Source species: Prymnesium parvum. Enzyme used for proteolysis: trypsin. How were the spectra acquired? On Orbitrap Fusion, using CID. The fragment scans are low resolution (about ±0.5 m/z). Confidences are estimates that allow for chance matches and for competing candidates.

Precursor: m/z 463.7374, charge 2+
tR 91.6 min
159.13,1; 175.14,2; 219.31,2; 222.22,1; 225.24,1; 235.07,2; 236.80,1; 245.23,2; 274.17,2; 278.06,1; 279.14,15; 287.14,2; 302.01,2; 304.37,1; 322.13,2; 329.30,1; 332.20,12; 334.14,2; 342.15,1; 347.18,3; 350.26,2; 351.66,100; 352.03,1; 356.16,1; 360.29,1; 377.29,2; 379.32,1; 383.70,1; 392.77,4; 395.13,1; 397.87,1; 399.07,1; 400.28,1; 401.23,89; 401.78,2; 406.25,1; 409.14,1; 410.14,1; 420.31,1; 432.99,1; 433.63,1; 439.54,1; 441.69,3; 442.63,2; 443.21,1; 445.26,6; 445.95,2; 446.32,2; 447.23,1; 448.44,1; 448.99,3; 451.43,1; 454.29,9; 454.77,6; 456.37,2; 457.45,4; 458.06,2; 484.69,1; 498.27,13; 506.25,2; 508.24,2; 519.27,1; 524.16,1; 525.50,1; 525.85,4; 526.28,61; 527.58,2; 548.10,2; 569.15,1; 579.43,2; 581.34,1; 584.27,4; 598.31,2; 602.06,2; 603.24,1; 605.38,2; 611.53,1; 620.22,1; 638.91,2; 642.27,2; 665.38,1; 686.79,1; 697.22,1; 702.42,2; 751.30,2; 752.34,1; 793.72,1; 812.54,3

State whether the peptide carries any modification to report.
Affirmative: cyclisation to pyroglutamate on the N-terminus.

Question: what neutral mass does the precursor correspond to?
The calculation (m/z − 1.00728) × 2 returns 925.460 Da.

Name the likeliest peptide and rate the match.
[Gln->pyro-Glu]-QLPGFPER (98%)

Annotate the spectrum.
mz,ion
175.14,y1
401.23,y3
351.66,y6 2+
526.28,b5
498.27,a5
454.29,parent-H2O 2+